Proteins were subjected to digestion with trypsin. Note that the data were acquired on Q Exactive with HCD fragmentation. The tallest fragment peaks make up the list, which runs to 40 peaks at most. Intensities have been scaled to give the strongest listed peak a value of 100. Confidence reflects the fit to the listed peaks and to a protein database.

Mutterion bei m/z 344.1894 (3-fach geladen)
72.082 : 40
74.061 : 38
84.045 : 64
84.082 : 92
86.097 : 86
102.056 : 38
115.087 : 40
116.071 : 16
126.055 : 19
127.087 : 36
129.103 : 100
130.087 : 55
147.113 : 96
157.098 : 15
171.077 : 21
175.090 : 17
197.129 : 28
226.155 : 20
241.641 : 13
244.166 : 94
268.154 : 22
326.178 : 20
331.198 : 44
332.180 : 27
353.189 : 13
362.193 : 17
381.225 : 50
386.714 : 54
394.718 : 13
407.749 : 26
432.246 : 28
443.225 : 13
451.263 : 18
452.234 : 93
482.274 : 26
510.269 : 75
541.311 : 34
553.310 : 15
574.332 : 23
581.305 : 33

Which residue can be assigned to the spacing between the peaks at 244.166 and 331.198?
Gap 87.032: serine (S), residue mass 87.032.

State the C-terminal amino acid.
K (lysine).

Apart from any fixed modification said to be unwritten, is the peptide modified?
Negative.

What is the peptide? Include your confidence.
ELREATSPK
How sure: 0.99
Could also be: none in contention

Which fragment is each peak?
147.113: y1+, 74.061: y1++, 244.166: y2+, 331.198: y3+, 432.246: y4+, 394.718: y7++, 451.263: y8++, 129.103: y1-H2O+, 130.087: y1-NH3+, 226.155: y2-H2O+, 157.098: y3-H2O++, 381.225: b3-H2O+, 510.269: b4-H2O+, 581.305: b5-H2O+, 102.056: a1+, 84.045: E-H2O immonium, 84.082: K-NH3 immonium, 86.097: L/I immonium

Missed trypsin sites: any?
The sequence shows 1: after R3.